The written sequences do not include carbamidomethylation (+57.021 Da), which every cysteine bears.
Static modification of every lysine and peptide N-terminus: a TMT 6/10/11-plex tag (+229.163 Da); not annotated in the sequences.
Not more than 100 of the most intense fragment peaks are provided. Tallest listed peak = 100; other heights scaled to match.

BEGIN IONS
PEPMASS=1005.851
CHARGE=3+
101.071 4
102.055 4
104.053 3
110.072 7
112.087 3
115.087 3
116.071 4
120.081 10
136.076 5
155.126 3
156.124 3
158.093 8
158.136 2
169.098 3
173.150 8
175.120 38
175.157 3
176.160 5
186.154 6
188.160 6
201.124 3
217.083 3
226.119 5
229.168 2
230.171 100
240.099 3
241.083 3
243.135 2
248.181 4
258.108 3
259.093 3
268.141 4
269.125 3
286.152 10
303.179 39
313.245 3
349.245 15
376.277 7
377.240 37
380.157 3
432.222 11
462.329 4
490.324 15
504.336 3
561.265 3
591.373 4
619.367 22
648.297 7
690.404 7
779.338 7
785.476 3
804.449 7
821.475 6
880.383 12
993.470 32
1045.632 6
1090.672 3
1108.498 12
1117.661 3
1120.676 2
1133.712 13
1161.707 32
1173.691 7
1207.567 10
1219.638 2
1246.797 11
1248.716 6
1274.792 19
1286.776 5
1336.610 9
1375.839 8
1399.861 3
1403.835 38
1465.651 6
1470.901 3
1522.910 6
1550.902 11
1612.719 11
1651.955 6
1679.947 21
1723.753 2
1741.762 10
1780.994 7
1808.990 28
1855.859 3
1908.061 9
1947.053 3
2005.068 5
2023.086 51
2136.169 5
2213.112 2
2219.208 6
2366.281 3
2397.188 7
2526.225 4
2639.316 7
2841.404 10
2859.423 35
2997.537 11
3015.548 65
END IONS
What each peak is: y1 at 175.120 | y2 at 303.179 | y3 at 432.222 | y4 at 561.265 | y5 at 648.297 | y6 at 779.338 | y7 at 880.383 | y8 at 993.470 | y9 at 1108.498 | y10 at 1207.567 | y11 at 1336.610 | y12 at 1465.651 | y13 at 1612.719 | y14 at 1741.762 | y18 at 2397.188 | y19 at 2526.225 | y20 at 2639.316 | b1 at 377.240 | b2 at 490.324 | b3 at 619.367 | b4 at 690.404 | b5 at 804.449 | b6 at 1161.707 | b7 at 1274.792 | b8 at 1403.835 | b9 at 1550.902 | b10 at 1679.947 | b11 at 1808.990 | b12 at 1908.061 | b13 at 2023.086 | b14 at 2136.169 | y1-NH3 at 158.093 | y2-NH3 at 286.152 | y14-H2O at 1723.753 | b13-H2O at 2005.068 | b15-H2O at 2219.208 | b17-NH3 2+ at 1219.638 | a1 at 349.245 | a2 at 462.329 | a3 at 591.373 | a6 at 1133.712 | a7 at 1246.797 | a8 at 1375.839 | a9 at 1522.910 | a10 at 1651.955 | a11 at 1780.994 | p at 3015.548 | internal-SE at 217.083 | internal-EQ-H2O at 240.099 | internal-EE-H2O at 241.083 | internal-LE at 243.135 | internal-EQ at 258.108 | internal-EE at 259.093 | Imm-Q at 101.071 | Imm-E at 102.055 | Imm-M at 104.053 | Imm-R-NH3 at 112.087 | Imm-F at 120.081 | tag ion at 230.171
ID: FLEANKIEFEEVDITMSEEQR (prob. 0.99)
Molecular formula: C127[13C]8H213N29[15N]2O44S
Matched intensity: 80%
Bonds covered: 20 of 20
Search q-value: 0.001
Source protein: SH3 domain-binding glutamic acid-rich-like protein 2 (SH3BGRL2, Q9UJC5)
Species: Homo sapiens
Neutral mass: 3014.531 Da
Residues whose order the peaks leave open: none

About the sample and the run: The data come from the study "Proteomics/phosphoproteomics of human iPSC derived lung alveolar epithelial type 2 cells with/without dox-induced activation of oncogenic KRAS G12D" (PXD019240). Source species: Homo sapiens. Conditions of this sample: strain: iPSC line with NKX2-1 GFP and SFTPC tdTomato reporters; material: iPSC-derived alveolar epithelial type 2 cells; genotype: doxycycline-inducible KRAS G12D in AAVS1; extract: whole proteome; tmt mix: doxycycline vs vehicle. The protease here was trypsin. The experiment used Q Exactive HF-X as its mass spectrometer. The software merged each recognised isotope cluster into one peak at charge 1.